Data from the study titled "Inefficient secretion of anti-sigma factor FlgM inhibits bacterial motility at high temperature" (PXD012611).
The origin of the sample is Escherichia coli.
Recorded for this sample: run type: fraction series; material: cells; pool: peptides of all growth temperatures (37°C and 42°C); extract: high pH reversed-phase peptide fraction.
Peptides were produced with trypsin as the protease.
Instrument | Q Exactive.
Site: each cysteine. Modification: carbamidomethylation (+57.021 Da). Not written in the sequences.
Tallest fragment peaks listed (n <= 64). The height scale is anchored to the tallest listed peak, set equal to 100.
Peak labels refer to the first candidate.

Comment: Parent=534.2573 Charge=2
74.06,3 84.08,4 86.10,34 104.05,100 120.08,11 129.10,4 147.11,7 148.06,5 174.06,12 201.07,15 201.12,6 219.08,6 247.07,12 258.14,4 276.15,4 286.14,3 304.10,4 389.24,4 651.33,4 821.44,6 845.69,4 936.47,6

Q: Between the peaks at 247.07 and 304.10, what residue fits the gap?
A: A gap of 57.03 fits glycine (G), residue mass 57.02.

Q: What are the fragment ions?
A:
y1: 147.11
y2: 276.15
y3: 389.24
y5: 651.33
y7: 821.44
y8: 936.47
b2: 247.07
b3: 304.10
y1-H2O: 129.10
y2-H2O: 258.14
a2: 219.08
int. DGL: 286.14
imm. K-NH3: 84.08
imm. L/I: 86.10
imm. M: 104.05
imm. F: 120.08

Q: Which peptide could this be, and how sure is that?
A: MDGLDFLEK (0.99)

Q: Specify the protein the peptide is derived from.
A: Protein-glutamate methylesterase/protein-glutamine glutaminase (cheB, Q8XCF9), residues 62 to 70.

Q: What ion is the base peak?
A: What appears at m/z 104.05 is imm. M, namely the immonium ion of methionine.